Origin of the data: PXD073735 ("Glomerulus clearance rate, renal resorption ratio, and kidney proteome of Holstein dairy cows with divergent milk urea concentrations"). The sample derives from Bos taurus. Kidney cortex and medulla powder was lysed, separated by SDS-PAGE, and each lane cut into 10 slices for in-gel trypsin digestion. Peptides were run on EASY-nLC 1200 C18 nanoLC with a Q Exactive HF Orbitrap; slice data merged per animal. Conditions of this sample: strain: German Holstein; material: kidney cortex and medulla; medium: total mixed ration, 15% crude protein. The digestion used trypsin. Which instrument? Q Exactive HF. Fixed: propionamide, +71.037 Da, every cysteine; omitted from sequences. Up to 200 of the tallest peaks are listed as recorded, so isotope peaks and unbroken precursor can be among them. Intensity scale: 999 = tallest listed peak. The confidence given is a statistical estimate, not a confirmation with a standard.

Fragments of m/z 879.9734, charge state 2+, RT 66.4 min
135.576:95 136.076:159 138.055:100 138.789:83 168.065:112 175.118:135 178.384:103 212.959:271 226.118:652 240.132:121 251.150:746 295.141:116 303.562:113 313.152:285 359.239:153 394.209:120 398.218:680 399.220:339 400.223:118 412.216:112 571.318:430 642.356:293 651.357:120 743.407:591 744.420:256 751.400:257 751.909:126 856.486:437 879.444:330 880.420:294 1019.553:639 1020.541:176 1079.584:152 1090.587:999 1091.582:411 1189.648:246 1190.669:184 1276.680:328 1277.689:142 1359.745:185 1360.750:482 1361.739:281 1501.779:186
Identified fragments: 175.118 is y1 +R, 359.239 is y3 +LA, 571.318 is y5 +PD, 642.356 is y6 +A, 743.407 is y7 +T, 856.486 is y8 +L, 1019.553 is y9 +Y, 1090.587 is y10 +A, 1189.648 is y11 +V, 1276.680 is y12 +S, 751.400 is y14++ +PQ, 240.132 is b3-H2O, 226.118 is PQ internal, 295.141 is PQS-H2O internal, 313.152 is PQS internal, 412.216 is PQSV internal, 136.076 is imm Y, 751.909 is y14++ M+1, 1091.582 is y10 M+1, 1277.689 is y12 M+1
Candidate: GSLPQSVAYLTAPDLAR (99%)
Modifications: none | Mass error: +0.6 ppm | Protein's organism: Bos taurus